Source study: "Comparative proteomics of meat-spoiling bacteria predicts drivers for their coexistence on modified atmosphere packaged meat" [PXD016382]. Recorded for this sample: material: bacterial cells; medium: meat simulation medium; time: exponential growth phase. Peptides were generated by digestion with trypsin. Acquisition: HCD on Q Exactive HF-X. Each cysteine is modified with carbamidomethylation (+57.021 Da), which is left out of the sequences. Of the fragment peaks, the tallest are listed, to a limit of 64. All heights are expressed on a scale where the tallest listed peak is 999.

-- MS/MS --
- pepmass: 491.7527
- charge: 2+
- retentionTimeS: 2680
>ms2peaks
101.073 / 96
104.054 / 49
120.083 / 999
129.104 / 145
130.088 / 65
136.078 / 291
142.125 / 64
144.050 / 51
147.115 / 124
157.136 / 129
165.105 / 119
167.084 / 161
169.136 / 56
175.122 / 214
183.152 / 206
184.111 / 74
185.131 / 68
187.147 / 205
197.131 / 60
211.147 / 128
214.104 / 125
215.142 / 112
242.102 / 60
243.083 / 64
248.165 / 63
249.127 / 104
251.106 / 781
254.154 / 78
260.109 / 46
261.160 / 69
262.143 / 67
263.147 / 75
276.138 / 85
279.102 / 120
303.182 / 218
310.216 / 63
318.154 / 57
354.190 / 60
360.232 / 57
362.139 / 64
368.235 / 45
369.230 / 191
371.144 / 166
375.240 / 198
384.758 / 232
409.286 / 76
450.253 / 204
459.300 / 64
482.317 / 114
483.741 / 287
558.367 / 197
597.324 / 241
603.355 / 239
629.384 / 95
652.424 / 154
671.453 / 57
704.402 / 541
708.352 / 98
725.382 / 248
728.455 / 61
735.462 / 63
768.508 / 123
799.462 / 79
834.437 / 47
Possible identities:
- DYTLDSLR - strong, 90%
Modified residues: none
Elemental formula: C42H67N11O16
Calculated monoisotopic mass: 981.4767 Da
Explained intensity: 26%
Backbone bonds with an ion: 4 of 7
Measured neutral mass: 981.491 Da
Residues whose order the peaks leave open: D1-Y2, L4-D5, S6-L7
Annotation: 136.078 immonium Y, 175.122 y1, 251.106 a2, 279.102 b2, 362.139 b3-H2O, 375.240 y3, 603.355 y5, 704.402 y6
Probable second peptide in the scan: AIM(+15.99)GLLPPR, charge 2, m/z 492.30; its peaks: 185.131 b2, 369.230 y3, 482.317 y4, 652.424 y6, 799.462 y7